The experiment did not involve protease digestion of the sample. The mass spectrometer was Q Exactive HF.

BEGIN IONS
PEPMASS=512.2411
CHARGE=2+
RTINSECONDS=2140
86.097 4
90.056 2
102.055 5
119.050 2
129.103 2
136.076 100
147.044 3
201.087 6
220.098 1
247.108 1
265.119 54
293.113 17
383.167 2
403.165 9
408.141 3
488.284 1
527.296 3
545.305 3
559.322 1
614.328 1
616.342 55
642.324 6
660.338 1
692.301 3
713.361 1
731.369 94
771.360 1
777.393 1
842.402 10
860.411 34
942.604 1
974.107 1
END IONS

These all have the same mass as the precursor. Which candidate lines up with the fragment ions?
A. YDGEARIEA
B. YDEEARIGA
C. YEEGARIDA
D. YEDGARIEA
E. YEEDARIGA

D; YEDGARIEA. Matching the b and y ions to the spectrum gives 5 for A, 4 for B, 5 for C, 9 for D and 4 for E.

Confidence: very strong, 99%
What each peak is: 90.056 (y(1) +A); 488.284 (y(4) +RIE); 559.322 (y(5) +A); 616.342 (y(6) +G); 731.369 (y(7) +D); 860.411 (y(8) +E); 293.113 (b(2) +YE); 408.141 (b(3) +D); 692.301 (b(6) +GAR); 201.087 (y(2)-H2O); 713.361 (y(7)-H2O); 842.402 (y(8)-H2O); 265.119 (a(2)); 86.097 (immonium L/I); 102.055 (immonium E); 136.076 (immonium Y)